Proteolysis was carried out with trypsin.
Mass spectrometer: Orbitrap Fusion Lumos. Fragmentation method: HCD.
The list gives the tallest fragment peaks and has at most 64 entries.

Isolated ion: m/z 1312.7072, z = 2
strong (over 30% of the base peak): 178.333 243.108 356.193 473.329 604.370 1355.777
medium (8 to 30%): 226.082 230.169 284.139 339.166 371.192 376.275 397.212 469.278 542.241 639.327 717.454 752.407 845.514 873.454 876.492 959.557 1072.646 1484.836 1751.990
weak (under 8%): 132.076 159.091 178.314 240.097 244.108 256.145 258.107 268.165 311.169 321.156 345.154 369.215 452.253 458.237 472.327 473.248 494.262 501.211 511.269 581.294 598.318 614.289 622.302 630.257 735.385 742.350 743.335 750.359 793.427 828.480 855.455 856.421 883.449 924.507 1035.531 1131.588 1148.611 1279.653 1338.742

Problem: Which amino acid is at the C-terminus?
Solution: Lysine (K)

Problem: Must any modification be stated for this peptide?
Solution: Yes, a TMT 6/10/11-plex tag on K20.

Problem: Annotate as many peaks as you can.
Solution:
* 376.275 = y(1) +K(tmt)
* 473.329 = y(2) +P
* 604.370 = y(3) +M
* 717.454 = y(4) +I
* 845.514 = y(5) +Q
* 959.557 = y(6) +N
* 1072.646 = y(7) +L
* 1355.777 = y(9) +PW
* 1484.836 = y(10) +E
* 1751.990 = y(13) +PGI
* 876.492 = y(13) 2+
* 243.108 = b(2) +NQ
* 356.193 = b(3) +L
* 469.278 = b(4) +I
* 598.318 = b(5) +E
* 873.454 = b(7) +QF
* 828.480 = y(5)-NH3
* 1338.742 = y(9)-NH3
* 226.082 = b(2)-NH3
* 339.166 = b(3)-NH3
* 452.253 = b(4)-NH3
* 581.294 = b(5)-NH3
* 856.421 = b(7)-NH3
* 240.097 = internal EQ-H2O
* 256.145 = internal PW-CO
* 258.107 = internal EQ
* 268.165 = internal PGI
* 284.139 = internal PW
* 371.192 = internal IEQ
* 397.212 = internal PGIE
* 494.262 = internal PGIEP
* 511.269 = internal PWLN
* 639.327 = internal PWLNQ
* 752.407 = internal PWLNQI
* 159.091 = imm. W
* 230.169 = intact tag

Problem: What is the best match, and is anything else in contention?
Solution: NQLIEQFPGIEPWLNQIMPK(tmt) [high]

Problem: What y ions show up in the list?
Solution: y1, y2, y3, y4, y5, y6, y7, y9, y10 and y13.